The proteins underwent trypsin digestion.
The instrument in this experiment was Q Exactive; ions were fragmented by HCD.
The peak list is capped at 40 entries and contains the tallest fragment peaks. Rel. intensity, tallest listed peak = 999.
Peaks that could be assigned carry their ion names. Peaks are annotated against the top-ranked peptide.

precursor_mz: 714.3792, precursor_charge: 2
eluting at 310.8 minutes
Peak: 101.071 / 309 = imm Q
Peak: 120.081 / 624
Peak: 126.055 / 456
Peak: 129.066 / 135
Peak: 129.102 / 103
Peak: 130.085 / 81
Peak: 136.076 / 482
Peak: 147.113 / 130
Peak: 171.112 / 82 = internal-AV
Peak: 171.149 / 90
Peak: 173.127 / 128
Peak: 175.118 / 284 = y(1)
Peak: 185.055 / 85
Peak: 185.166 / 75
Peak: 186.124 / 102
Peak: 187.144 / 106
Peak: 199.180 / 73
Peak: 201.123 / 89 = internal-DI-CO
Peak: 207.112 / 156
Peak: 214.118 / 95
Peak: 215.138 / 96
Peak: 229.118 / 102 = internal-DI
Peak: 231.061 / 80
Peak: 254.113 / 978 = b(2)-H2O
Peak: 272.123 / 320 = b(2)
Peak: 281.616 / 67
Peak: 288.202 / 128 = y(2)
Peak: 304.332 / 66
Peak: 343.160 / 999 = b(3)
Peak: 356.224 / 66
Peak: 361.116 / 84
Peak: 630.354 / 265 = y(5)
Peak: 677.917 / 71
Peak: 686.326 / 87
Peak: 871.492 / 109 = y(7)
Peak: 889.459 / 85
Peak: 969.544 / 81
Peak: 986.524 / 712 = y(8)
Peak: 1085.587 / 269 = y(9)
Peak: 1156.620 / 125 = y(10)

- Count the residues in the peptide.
  The peptide has 12 residues.

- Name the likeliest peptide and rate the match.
  [Acetyl]-TQAVDQINDILR
Estimated confidence: high, 99%